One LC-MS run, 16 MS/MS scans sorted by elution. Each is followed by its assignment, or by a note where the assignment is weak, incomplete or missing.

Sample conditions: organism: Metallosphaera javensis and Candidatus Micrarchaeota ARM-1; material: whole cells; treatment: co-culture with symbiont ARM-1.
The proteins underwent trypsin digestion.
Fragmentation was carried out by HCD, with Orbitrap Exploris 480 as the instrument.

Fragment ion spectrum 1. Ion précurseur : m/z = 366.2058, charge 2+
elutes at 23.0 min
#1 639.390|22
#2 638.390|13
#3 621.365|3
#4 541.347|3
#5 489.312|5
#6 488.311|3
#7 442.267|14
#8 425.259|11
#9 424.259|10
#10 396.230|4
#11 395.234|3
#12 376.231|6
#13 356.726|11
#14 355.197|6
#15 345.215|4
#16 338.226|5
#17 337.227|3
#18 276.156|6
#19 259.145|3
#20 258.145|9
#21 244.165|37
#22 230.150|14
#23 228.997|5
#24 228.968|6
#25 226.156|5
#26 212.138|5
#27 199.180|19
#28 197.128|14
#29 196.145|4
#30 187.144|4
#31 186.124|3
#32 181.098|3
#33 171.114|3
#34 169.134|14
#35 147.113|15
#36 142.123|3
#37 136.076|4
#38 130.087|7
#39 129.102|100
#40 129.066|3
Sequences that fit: none found

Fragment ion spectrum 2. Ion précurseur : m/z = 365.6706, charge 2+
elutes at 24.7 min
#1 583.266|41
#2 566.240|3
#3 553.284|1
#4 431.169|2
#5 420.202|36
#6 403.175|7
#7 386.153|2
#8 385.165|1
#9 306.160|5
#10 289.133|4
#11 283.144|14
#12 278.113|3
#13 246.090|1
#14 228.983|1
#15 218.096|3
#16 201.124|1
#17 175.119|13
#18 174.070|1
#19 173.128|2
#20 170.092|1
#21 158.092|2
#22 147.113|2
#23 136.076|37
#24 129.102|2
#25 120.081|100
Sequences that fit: unidentified

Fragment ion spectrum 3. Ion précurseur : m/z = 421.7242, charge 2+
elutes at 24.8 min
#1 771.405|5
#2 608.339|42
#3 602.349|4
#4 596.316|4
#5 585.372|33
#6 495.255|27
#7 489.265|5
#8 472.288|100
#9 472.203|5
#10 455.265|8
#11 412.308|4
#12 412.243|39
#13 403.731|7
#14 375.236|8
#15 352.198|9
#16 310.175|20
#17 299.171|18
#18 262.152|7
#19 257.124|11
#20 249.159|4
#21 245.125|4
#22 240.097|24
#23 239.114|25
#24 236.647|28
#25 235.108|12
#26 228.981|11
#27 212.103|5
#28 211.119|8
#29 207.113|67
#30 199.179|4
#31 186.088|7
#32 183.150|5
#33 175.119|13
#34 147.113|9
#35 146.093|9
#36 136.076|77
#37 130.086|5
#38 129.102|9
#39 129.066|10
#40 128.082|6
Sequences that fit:
#1 AYLGQYK (confidence 0.90)
Peak identities: 129.102 [y1-18], 130.086 [y1-17], 136.076 [imm. Y], 147.113 [y1], 207.113 [a2], 235.108 [b2], 299.171 [int. LGQ], 310.175 [y2], 495.255 [y4], 608.339 [y5], 771.405 [y6]

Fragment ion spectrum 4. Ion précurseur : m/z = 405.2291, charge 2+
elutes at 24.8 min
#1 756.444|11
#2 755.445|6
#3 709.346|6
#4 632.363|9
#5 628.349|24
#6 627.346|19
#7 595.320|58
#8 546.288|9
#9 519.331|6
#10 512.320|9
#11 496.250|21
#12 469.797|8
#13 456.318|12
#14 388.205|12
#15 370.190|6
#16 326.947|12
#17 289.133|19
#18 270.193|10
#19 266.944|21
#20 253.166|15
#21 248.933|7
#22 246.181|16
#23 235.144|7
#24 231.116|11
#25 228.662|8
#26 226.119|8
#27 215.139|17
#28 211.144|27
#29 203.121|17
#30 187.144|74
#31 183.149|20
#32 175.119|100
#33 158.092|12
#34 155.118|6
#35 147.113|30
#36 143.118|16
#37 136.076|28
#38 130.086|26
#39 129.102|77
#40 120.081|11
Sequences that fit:
#1 TIVTGYR (confidence 0.40)
#2 another sequence or form (confidence 0.60)
Peak identities: 136.076 [imm. Y], 158.092 [y1-17], 175.119 [y1], 187.144 [a2], 215.139 [b2], 496.250 [y4], 595.320 [y5]

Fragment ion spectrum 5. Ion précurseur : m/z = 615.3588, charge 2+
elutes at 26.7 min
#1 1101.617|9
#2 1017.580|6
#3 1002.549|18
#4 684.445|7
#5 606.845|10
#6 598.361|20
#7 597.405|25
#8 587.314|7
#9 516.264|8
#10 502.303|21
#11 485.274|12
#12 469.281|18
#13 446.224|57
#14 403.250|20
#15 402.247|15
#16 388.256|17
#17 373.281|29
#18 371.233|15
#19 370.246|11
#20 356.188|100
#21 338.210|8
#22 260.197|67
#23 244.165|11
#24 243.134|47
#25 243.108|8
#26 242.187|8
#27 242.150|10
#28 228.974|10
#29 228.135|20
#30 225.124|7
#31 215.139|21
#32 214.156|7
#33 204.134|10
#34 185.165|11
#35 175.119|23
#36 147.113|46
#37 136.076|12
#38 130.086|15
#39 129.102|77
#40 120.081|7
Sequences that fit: no peptide assigned

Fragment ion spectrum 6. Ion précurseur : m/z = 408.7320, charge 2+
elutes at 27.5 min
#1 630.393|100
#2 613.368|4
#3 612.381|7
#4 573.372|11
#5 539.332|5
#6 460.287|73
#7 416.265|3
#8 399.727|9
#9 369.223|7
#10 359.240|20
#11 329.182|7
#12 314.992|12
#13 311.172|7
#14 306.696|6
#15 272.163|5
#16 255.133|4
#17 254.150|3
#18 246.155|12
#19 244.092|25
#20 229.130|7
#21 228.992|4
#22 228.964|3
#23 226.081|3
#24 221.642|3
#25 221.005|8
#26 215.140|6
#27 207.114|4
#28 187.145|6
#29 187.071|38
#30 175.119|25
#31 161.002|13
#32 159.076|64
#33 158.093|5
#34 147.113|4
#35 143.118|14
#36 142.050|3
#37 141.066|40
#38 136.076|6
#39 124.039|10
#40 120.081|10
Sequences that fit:
#1 GEGLTLAR (confidence 0.95)
Peak identities: 158.093 [y1-17], 159.076 [a2], 175.119 [y1], 187.071 [b2], 187.145 [int. LT-28], 215.140 [int. LT], 221.642 [y4-18(2+)], 226.081 [b3-18], 229.130 [y2-17], 244.092 [b3], 246.155 [y2], 254.150 [int. GLT-18], 272.163 [int. GLT], 306.696 [y6-18(2+)], 359.240 [y3], 399.727 [precursor-18(2+)], 460.287 [y4], 573.372 [y5], 612.381 [y6-18], 613.368 [y6-17], 630.393 [y6]

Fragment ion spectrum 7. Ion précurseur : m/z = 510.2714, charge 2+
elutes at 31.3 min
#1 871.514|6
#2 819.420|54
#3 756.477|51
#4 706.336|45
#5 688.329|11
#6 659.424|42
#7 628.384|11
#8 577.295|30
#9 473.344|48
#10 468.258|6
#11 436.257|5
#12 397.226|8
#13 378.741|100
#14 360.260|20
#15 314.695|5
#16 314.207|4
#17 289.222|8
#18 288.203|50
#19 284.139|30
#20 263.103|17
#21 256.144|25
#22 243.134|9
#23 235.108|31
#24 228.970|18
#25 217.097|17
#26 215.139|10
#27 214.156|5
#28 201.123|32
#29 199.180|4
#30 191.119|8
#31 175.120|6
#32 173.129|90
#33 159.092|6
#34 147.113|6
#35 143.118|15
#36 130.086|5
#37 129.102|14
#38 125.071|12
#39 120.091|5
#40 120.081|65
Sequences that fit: unknown

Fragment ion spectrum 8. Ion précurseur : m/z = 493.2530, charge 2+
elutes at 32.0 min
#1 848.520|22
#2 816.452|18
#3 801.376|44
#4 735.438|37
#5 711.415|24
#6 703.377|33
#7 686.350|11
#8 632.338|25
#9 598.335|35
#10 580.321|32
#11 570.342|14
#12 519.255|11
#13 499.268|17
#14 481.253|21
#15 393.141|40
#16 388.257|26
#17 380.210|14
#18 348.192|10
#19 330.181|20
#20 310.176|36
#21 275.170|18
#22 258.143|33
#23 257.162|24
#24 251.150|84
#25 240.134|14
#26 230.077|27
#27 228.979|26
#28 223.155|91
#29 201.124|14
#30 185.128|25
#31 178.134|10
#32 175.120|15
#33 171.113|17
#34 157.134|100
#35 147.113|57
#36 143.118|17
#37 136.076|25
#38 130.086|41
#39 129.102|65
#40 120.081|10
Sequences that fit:
#1 ALDNYVYK (confidence 0.70)
#2 another sequence or form (confidence 0.30)
Peak identities: 129.102 [y1-18], 130.086 [y1-17], 136.076 [imm. Y], 147.113 [y1], 157.134 [a2], 185.128 [b2], 310.176 [y2], 393.141 [int. DNY], 686.350 [y5], 801.376 [y6]

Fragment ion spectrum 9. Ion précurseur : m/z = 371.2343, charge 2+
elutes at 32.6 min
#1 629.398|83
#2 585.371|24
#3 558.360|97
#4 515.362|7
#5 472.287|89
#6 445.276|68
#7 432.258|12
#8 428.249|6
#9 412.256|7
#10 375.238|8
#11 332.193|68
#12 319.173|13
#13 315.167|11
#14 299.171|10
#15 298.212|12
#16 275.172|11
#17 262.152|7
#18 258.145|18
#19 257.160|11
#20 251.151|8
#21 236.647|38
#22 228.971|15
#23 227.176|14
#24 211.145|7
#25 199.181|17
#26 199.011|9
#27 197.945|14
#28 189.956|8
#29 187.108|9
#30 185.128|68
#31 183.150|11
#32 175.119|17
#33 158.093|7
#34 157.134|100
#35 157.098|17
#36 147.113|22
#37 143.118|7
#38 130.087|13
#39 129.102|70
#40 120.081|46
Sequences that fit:
#1 GVLPISR (confidence 0.85)
#2 another sequence or form (confidence 0.15)
Peak identities: 129.102 [a2], 157.098 [b2], 158.093 [y1-17], 175.119 [y1], 236.647 [y4(2+)], 262.152 [y2], 375.238 [y3], 472.287 [y4], 585.371 [y5]

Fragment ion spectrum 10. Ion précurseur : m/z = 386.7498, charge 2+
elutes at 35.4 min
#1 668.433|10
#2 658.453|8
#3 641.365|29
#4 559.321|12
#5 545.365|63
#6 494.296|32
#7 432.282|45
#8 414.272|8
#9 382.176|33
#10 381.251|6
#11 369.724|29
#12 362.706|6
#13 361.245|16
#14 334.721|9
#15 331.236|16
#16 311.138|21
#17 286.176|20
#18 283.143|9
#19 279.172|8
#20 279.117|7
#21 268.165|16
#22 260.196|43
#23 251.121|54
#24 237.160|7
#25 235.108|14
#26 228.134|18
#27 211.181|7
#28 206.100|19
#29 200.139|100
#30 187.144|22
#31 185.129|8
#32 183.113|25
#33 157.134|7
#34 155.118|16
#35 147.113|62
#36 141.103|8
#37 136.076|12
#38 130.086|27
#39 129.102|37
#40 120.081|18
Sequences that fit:
#1 NLLATIK (confidence 0.98)
Peak identities: 129.102 [y1-18], 130.086 [y1-17], 147.113 [y1], 157.134 [int. LA-28], 185.129 [int. LA], 200.139 [a2], 228.134 [b2], 260.196 [y2], 268.165 [int. LAT-18], 286.176 [int. LAT], 361.245 [y3], 414.272 [y4-18], 432.282 [y4], 545.365 [y5], 658.453 [y6]

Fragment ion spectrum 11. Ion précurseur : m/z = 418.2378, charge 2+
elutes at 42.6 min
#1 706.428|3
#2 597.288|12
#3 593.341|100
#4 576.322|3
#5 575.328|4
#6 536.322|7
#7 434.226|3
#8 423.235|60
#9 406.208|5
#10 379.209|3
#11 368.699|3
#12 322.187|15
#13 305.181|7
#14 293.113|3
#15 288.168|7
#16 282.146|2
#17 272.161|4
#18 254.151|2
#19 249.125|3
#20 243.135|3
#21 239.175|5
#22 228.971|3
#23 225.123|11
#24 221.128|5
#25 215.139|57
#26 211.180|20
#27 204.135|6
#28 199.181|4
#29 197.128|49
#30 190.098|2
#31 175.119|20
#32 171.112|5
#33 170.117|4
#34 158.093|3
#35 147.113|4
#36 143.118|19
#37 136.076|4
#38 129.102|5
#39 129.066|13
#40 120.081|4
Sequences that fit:
#1 EIGLTFR (confidence 0.98)
Peak identities: 120.081 [imm. F], 143.118 [int. IG-28], 158.093 [y1-17], 171.112 [int. IG], 175.119 [y1], 215.139 [a2], 221.128 [int. TF-28], 225.123 [b2-18], 243.135 [b2], 249.125 [int. TF], 272.161 [a3], 282.146 [b3-18], 288.168 [y5-18(2+)], 322.187 [y2], 406.208 [y3-17], 423.235 [y3], 536.322 [y4], 575.328 [y5-18], 593.341 [y5], 706.428 [y6]

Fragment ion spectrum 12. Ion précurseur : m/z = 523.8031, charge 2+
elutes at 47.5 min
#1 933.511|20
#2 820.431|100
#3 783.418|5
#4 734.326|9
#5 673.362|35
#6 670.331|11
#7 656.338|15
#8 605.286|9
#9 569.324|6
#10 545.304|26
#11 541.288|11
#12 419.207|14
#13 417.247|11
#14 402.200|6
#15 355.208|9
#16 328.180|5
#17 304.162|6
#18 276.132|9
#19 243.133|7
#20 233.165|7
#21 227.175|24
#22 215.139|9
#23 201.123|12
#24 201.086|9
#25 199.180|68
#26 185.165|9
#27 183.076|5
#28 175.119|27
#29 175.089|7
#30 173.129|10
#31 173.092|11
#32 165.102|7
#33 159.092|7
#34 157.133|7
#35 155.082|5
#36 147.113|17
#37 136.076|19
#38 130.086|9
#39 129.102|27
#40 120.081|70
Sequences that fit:
#1 LIFQQLER (confidence 0.99)
Peak identities: 120.081 [imm. F], 175.119 [y1], 199.180 [a2], 215.139 [int. LE-28], 227.175 [b2], 243.133 [int. LE], 276.132 [int. FQ], 304.162 [y2], 328.180 [y5-18(2+)], 417.247 [y3], 545.304 [y4], 656.338 [y5-17], 673.362 [y5], 820.431 [y6], 933.511 [y7]

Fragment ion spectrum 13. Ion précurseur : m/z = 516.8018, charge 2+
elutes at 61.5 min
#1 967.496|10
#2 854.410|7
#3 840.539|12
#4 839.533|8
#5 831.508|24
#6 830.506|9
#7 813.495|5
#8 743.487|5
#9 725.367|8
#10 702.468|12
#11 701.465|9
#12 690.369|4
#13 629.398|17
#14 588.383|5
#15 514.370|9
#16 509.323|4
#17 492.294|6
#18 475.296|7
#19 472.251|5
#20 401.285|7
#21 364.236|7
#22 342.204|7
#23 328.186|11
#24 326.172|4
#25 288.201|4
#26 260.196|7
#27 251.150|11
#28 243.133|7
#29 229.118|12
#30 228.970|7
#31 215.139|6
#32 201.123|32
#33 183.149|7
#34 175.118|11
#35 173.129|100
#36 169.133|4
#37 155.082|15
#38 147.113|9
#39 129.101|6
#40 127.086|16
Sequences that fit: none found

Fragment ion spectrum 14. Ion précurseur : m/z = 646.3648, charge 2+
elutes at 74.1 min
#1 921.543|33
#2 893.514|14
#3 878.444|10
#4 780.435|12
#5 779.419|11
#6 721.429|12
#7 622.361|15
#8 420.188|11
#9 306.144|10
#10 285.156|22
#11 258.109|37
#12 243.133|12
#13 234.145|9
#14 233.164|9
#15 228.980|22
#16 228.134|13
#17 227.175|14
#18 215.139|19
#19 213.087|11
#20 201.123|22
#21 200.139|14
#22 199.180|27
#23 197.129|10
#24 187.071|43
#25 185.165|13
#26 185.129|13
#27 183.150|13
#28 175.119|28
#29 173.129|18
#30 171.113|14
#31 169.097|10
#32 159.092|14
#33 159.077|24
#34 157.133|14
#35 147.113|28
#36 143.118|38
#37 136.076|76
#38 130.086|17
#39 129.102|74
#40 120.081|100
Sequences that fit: no reliable match

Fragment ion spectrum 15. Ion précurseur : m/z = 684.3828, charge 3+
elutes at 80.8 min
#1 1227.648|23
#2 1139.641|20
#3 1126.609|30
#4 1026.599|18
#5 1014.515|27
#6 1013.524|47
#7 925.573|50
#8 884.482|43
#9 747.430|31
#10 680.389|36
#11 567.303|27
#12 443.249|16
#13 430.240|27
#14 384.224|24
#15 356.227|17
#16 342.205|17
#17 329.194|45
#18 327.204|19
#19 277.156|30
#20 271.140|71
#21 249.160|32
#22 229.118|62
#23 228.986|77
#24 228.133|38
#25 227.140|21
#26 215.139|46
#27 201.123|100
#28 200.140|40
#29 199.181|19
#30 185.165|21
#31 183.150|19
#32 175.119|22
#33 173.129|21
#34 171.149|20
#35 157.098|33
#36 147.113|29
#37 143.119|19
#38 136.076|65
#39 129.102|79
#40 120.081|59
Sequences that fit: unknown

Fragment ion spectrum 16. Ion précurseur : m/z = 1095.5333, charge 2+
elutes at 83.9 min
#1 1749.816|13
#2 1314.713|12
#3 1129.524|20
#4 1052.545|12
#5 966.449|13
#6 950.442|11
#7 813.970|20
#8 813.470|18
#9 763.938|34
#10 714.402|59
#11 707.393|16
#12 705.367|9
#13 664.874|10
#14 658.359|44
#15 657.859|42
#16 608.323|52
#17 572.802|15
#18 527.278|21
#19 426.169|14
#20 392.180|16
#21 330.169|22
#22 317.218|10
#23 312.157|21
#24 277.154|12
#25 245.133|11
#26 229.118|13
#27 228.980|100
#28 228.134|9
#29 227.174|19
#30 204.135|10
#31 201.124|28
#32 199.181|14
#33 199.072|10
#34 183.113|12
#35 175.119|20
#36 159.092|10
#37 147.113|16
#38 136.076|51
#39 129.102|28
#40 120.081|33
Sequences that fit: none found